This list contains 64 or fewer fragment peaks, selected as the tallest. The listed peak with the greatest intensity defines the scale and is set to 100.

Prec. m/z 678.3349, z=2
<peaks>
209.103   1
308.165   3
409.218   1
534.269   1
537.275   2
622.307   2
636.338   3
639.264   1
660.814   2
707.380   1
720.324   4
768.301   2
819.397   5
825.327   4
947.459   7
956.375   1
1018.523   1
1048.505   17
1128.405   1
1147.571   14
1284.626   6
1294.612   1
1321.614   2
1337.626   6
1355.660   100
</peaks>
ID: AHVTQVADDIMR (confidence 99%)
Molecular formula: C56H94N18O19S
Share of listed intensity explained: 88%
Cleavages seen: 8 of 11
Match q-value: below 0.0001
Organism: Periconia digitata
Neutral mass: 1354.655 Da
Annotation:
<peaks>
209.103   1 = b2
308.165   3 = b3
409.218   1 = b4
534.269   1 = y4
537.275   2 = b5
622.307   2 = ?
636.338   3 = b6
639.264   1 = ?
660.814   2 = ?
707.380   1 = b7
720.324   4 = y6
768.301   2 = ?
819.397   5 = y7
825.327   4 = ?
947.459   7 = y8
956.375   1 = ?
1018.523   1 = ?
1048.505   17 = y9
1128.405   1 = ?
1147.571   14 = y10
1284.626   6 = y11
1294.612   1 = ?
1321.614   2 = ?
1337.626   6 = ?
1355.660   100 = p
</peaks>

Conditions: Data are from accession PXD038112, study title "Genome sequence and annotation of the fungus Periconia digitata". Sample origin: Periconia digitata. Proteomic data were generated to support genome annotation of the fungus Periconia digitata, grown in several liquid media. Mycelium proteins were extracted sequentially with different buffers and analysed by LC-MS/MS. Sample details: strain: Y3 (CNCM I-4278); material: mycelium. Digestion: trypsin. Instrument of acquisition: timsTOF Pro.